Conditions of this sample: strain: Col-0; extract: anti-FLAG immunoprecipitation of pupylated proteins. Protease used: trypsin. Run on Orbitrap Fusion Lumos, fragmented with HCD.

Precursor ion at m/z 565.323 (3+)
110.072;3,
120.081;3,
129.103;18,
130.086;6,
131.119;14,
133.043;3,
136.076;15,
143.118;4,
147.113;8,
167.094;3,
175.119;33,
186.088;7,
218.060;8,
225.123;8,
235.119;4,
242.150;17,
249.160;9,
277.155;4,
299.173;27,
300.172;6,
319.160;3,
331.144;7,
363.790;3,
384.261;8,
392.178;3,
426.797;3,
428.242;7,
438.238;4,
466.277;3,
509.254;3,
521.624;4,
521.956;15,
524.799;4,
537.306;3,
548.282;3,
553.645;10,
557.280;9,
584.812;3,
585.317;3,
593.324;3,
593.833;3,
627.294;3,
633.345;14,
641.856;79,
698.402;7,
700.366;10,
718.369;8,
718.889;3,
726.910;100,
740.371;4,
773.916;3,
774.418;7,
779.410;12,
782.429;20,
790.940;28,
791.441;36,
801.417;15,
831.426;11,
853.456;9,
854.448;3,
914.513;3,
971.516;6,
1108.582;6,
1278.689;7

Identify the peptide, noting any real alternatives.
IQGIPHLRPSEYKR (confident)

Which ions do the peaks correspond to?
110.072 (Imm-H) | 136.076 (Imm-Y) | 175.119 (y1) | 186.088 (QG internal) | 225.123 (b2-NH3) | 235.119 (PH internal) | 242.150 (b2) | 299.173 (b3) | 466.277 (y3) | 524.799 (y8++) | 584.812 (y9-NH3++) | 585.317 (y9-NH3++ 13C) | 593.324 (y9++) | 633.345 (y10-NH3++) | 641.856 (y10++) | 698.402 (y11++) | 726.910 (y12++) | 779.410 (y6) | 782.429 (y13-NH3++) | 790.940 (y13++) | 791.441 (y13++ 13C)

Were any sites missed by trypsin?
Total missed: 1 (after K13).

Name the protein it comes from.
Large ribosomal subunit protein eL34z (RPL34A, Q42351), residues 51 to 64 (shared; other genes: 1).

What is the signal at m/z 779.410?
What appears at m/z 779.410 is y6, namely the last 6 residues (PSEYKR), charge 1+.